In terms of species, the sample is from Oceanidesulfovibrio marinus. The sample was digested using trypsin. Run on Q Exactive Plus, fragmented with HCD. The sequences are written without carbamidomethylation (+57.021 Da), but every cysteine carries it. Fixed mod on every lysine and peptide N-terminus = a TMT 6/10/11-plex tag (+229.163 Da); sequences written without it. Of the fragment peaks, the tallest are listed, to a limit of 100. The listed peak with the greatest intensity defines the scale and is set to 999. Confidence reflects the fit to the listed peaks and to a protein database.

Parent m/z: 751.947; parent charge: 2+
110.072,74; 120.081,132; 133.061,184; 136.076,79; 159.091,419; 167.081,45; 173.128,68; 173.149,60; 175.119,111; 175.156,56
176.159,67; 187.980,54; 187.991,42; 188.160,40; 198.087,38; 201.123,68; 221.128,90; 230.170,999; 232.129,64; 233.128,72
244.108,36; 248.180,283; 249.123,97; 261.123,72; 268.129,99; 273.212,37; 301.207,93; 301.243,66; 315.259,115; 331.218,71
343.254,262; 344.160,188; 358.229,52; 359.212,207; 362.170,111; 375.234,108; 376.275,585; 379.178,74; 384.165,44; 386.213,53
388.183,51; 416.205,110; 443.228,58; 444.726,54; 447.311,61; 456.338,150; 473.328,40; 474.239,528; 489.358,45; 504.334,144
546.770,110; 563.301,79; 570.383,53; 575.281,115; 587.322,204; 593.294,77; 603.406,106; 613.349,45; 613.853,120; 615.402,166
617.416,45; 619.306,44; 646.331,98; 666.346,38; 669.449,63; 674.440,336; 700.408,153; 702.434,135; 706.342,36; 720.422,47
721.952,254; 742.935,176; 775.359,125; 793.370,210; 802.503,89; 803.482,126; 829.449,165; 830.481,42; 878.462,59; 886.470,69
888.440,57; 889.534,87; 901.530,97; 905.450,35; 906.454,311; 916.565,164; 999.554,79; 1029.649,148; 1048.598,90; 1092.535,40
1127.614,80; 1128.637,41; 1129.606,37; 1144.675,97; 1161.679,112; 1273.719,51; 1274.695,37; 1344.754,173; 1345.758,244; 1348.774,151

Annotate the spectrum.
376.275 (y1), 504.334 (y2), 617.416 (y3), 674.440 (y4), 803.482 (y5), 916.565 (y6), 1029.649 (y7), 1144.675 (y8), 359.212 (b1), 474.239 (b2), 587.322 (b3), 700.408 (b4), 829.449 (b5), 886.470 (b6), 999.554 (b7), 1127.614 (b8), 331.218 (a1), 742.935 (prec-H2O++), 230.170 (cleaved tag)

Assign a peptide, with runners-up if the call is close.
EDILEGLQK
Conf.: 0.99
Runners-up: none close

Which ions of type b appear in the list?
b1, b2, b3, b4, b5, b6, b7 and b8.

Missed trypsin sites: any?
No.